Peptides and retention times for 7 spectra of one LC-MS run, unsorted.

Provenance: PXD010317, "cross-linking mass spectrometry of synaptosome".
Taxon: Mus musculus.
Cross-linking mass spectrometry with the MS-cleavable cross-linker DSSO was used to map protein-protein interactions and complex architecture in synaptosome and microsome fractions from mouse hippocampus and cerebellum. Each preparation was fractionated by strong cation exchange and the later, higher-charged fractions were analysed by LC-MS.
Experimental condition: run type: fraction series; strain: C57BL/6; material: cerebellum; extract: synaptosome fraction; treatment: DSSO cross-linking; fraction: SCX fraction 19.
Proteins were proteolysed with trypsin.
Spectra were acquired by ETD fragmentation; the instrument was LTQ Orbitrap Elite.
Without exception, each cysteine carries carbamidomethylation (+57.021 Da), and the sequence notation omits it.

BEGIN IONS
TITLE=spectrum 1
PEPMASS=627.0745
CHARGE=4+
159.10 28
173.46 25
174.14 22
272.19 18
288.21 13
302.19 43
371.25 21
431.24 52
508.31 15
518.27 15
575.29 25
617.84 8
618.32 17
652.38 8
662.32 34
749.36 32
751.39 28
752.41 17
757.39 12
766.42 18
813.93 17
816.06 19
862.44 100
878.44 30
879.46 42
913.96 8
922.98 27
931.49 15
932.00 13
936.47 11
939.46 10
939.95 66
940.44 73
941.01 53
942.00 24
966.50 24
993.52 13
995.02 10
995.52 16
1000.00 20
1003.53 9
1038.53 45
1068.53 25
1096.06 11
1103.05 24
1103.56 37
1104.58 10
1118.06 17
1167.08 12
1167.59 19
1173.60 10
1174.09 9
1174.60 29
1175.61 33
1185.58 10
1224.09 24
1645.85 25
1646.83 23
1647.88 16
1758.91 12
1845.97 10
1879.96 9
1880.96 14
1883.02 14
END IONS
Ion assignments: 159.10 (z1), 174.14 (c1), 272.19 (z2), 288.21 (y2), 302.19 (c2), 371.25 (z3), 431.24 (c3), 508.31 (z4), 518.27 (c4), 575.29 (c5), 617.84 (z12^2+), 662.32 (c6), 749.36 (c7), 751.39 (z7), 752.41 (z7+H), 757.39 (c15^2+), 813.93 (c16^2+), 862.44 (c8), 878.44 (c17^2+), 879.46 (z17^2+), 922.98 (z18^2+), 966.50 (z19^2+), 993.52 (z9), 995.02 (z20^2+), 995.52 (z20^2+ M+1), 1000.00 (c20^2+), 1038.53 (z21^2+), 1068.53 (c21^2+), 1103.05 (z22^2+), 1103.56 (z22^2+ M+1), 1118.06 (c22^2+), 1167.08 (z23^2+), 1167.59 (z23^2+ M+1), 1174.60 (c23^2+), 1185.58 (c11), 1645.85 (z16+H), 1845.97 (z18+H)
What it could be:
1. RQESGSSLEPPSGLALEDGAHVLR | almost certain, 99%
Elution time: 97.8 minutes

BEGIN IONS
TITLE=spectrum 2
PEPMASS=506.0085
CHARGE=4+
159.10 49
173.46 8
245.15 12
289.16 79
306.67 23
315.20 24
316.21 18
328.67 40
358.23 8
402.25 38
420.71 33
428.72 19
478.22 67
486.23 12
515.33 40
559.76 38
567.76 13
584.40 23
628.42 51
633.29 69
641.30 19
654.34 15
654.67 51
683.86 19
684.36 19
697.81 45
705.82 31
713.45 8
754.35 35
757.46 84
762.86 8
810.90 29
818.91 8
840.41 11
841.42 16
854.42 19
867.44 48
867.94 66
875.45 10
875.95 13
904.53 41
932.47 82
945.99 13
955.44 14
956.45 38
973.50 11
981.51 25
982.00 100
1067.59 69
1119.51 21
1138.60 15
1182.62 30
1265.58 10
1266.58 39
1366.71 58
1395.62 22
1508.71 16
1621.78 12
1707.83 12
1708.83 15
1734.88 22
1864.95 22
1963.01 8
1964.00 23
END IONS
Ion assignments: 159.10 (z1), 289.16 (c2), 315.20 (z2), 316.21 (z2+H), 328.67 (z5^2+), 402.25 (c3), 420.71 (z7^2+), 478.22 (z8^2+), 515.33 (c4), 559.76 (z9^2+), 628.42 (c5), 633.29 (z10^2+), 683.86 (c11^2+), 684.36 (c11^2+ M+1), 697.81 (z11^2+), 754.35 (z12^2+), 757.46 (c6), 810.90 (z13^2+), 840.41 (z7), 841.42 (z7+H), 854.42 (c14^2+), 867.44 (z14^2+), 867.94 (z14^2+ M+1), 904.53 (c7), 932.47 (c15^2+), 955.44 (z8), 956.45 (z8+H), 1067.59 (c8), 1119.51 (z9+H), 1182.62 (c9), 1266.58 (z10+H), 1366.71 (c11), 1395.62 (z11+H), 1508.71 (z12+H), 1707.83 (c14), 1708.83 (c14 M+1), 1734.88 (z14+H)
What it could be:
1. DRLLIEFYDSPDPERR | almost certain, 99%
Elution time: 108.6 minutes

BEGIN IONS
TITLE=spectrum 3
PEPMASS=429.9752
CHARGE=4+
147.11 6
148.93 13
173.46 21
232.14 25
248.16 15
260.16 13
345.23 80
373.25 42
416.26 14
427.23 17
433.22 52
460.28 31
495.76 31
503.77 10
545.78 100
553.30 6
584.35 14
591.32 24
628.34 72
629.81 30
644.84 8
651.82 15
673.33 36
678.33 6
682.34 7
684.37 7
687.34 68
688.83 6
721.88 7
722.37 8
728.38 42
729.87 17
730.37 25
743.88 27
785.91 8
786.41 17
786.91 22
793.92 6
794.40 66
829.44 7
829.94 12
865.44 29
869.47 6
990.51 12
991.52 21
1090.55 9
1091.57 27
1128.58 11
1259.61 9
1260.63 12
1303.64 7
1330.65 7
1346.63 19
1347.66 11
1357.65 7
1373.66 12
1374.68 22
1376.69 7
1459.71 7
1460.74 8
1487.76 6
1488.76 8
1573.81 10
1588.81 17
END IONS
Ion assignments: 147.11 (y1), 232.14 (z2), 248.16 (y2), 260.16 (c2), 345.23 (z3), 373.25 (c3), 416.26 (z4), 427.23 (z8^2+), 433.22 (c7^2+), 460.28 (c4), 495.76 (z9^2+), 545.78 (c9^2+), 591.32 (c5), 628.34 (z6), 629.81 (z11^2+), 651.82 (c11^2+), 673.33 (z12^2+), 687.34 (c12^2+), 728.38 (c6), 729.87 (z13^2+), 730.37 (z13^2+ M+1), 743.88 (c13^2+), 786.41 (z14^2+), 786.91 (z14^2+ M+1), 794.40 (c14^2+), 865.44 (c7), 869.47 (y8), 990.51 (z9), 991.52 (z9+H), 1090.55 (c9), 1128.58 (z10+H), 1373.66 (c12)
What it could be:
1. ELLSMHHQPDPALTK | almost certain, 99%
Elution time: 69.0 minutes

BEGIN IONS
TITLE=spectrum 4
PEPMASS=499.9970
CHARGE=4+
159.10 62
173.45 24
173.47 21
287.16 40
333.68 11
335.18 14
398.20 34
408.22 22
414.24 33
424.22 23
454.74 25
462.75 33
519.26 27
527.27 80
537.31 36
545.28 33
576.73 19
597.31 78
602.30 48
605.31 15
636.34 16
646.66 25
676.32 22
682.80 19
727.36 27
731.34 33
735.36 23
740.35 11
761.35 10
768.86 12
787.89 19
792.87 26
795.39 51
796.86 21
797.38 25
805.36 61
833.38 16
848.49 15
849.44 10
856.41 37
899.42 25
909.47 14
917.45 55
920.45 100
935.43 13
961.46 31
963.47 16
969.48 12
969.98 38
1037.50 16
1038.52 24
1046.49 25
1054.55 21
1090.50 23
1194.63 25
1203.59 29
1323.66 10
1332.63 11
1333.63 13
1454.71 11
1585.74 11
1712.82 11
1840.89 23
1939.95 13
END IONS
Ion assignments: 159.10 (z1), 287.16 (z2), 333.68 (z5^2+), 398.20 (z6^2+), 414.24 (c4), 424.22 (z3), 454.74 (z7^2+), 519.26 (z8^2+), 537.31 (z4), 545.28 (c5), 597.31 (z9^2+), 602.30 (c10^2+), 676.32 (c6), 727.36 (z11^2+), 731.34 (c12^2+), 787.89 (c13^2+), 792.87 (z12^2+), 795.39 (z6), 805.36 (c7), 856.41 (c14^2+), 920.45 (c15^2+), 961.46 (c8), 1037.50 (z8), 1038.52 (z8+H), 1090.50 (c9), 1194.63 (z9+H), 1203.59 (c10), 1323.66 (z10+H), 1332.63 (c11), 1333.63 (c11 M+1), 1454.71 (z11+H)
What it could be:
1. ALDPMMEREIEELHQR | almost certain, 99%
Elution time: 101.7 minutes

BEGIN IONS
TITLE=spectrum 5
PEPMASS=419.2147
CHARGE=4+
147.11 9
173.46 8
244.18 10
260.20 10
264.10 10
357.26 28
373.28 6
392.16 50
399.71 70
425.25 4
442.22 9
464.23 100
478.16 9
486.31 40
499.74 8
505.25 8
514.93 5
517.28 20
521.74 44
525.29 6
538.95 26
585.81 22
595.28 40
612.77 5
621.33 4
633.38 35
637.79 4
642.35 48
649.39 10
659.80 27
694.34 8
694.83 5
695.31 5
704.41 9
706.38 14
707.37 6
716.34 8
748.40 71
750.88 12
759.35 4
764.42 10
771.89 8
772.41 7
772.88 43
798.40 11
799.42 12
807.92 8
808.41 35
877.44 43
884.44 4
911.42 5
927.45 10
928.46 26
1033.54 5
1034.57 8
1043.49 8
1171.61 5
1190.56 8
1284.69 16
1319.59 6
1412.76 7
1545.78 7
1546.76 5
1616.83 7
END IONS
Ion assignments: 147.11 (y1), 244.18 (z2), 260.20 (y2), 264.10 (c2), 357.26 (z3), 373.28 (y3), 392.16 (c3), 399.71 (c6^2+), 464.23 (c7^2+), 486.31 (z4), 505.25 (c4), 514.93 (z12^3+), 517.28 (z8^2+), 521.74 (c8^2+), 585.81 (z9^2+), 595.28 (c9^2+), 633.38 (z5), 642.35 (z10^2+), 649.39 (y5), 659.80 (c10^2+), 706.38 (z11^2+), 716.34 (c11^2+), 748.40 (z6), 764.42 (y6), 772.88 (c12^2+), 798.40 (c6), 877.44 (z7), 927.45 (c7), 1033.54 (z8), 1171.61 (z9+H), 1284.69 (z10+H), 1412.76 (z11+H)
What it could be:
1. DMQLHREDFEIIK | almost certain, 99%
Elution time: 94.7 minutes

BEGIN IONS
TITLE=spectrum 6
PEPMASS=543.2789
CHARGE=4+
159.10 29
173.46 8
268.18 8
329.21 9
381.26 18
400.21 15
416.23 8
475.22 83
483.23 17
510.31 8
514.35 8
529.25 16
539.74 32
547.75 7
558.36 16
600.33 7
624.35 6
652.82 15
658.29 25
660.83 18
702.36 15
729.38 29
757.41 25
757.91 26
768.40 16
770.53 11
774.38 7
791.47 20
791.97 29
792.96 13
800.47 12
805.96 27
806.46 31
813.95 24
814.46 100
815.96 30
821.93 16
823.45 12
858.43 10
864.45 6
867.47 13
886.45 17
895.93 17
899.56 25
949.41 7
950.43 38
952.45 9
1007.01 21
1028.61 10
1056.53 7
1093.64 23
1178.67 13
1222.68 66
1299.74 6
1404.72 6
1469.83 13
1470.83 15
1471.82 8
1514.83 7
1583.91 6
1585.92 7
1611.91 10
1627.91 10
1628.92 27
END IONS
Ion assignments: 159.10 (z1), 268.18 (c2), 381.26 (c3), 400.21 (z4), 416.23 (y4), 475.22 (z9^2+), 510.31 (c4), 529.25 (z5), 539.74 (z10^2+), 624.35 (c6), 652.82 (z12^2+), 658.29 (z6), 702.36 (z13^2+), 757.41 (c15^2+), 757.91 (c15^2+ M+1), 768.40 (c8), 774.38 (z15^2+), 821.93 (c16^2+), 867.47 (c9), 886.45 (c17^2+), 895.93 (z18^2+), 950.43 (z9+H), 1007.01 (c20^2+), 1093.64 (c11), 1222.68 (c12), 1404.72 (z13+H)
What it could be:
1. HILEGGSGVIIEHPGEESPGR | almost certain, 99%
Elution time: 71.5 minutes

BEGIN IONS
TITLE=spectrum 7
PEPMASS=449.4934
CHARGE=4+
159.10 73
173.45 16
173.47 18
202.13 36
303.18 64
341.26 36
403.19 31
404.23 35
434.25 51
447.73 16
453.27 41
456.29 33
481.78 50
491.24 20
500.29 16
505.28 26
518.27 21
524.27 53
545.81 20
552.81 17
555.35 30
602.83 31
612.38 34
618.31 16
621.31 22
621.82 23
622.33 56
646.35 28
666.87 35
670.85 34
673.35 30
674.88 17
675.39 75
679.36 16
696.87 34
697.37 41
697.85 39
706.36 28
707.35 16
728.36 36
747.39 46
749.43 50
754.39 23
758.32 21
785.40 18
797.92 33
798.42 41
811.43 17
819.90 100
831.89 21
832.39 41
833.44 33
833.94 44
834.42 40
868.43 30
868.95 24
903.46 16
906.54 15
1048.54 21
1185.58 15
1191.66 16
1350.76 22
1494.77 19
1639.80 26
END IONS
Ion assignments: 202.13 (z2), 303.18 (z3), 341.26 (c3), 404.23 (z4), 453.27 (c8^2+), 456.29 (c4), 481.78 (c9^2+), 505.28 (z5), 524.27 (z11^2+), 545.81 (c11^2+), 555.35 (c5), 602.83 (c12^2+), 612.38 (c6), 621.31 (z13^2+), 621.82 (z13^2+ M+1), 646.35 (c13^2+), 670.85 (z14^2+), 696.87 (c14^2+), 697.37 (c14^2+ M+1), 706.36 (z7), 728.36 (z15^2+), 747.39 (c15^2+), 749.43 (c7), 797.92 (c16^2+), 798.42 (c16^2+ M+1), 833.44 (c17^2+), 833.94 (c17^2+ M+1), 834.42 (z9), 1048.54 (z11+H)
What it could be:
1. IPLDVGHRGAGNSTTTAK | almost certain, 99%
Elution time: 45.4 minutes